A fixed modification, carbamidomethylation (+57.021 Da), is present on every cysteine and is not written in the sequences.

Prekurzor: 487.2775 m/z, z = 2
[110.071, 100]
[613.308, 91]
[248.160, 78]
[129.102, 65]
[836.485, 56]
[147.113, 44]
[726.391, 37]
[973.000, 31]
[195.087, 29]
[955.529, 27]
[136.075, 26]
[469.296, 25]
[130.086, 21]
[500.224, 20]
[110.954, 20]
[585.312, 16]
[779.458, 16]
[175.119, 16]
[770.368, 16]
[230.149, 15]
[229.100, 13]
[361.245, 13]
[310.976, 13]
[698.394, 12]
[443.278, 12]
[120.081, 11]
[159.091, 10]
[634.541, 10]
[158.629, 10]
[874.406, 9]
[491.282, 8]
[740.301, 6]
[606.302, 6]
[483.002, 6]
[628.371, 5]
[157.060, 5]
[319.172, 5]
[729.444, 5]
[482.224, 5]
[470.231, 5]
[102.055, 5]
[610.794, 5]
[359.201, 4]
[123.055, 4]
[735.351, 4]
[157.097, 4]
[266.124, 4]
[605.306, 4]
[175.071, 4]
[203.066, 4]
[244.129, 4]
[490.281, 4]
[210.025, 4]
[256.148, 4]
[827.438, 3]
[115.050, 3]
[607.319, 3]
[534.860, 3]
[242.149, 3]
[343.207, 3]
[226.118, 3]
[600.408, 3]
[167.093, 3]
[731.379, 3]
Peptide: HGASFIITK, confident
Elemental formula: C45H72N12O12
Cleavages seen: 7 of 8
Observed mass: 972.540 Da
Order taken from the database: S4-F5
Fragment assignments: 110.071: imm(H), 120.081: imm(F), 129.102: y1-H2O, 130.086: y1-NH3, 147.113: y1, 167.093: a2, 195.087: b2, 230.149: y2-H2O, 248.160: y2, 266.124: b3, 361.245: y3, 500.224: b5, 585.312: a6, 613.308: b6, 698.394: a7, 726.391: b7, 779.458: y7, 827.438: b8, 836.485: y8

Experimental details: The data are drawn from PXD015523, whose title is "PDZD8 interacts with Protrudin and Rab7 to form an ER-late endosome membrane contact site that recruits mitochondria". The biological source of the sample is Homo sapiens. Recorded for this sample: strain: HCT116; material: cells; treatment: DSP crosslinking; extract: immunoprecipitation, on-bead tryptic digest. The digestion used trypsin. Data were collected on Q Exactive Plus. Fragments with a clear isotope pattern were recalculated as singly charged ions.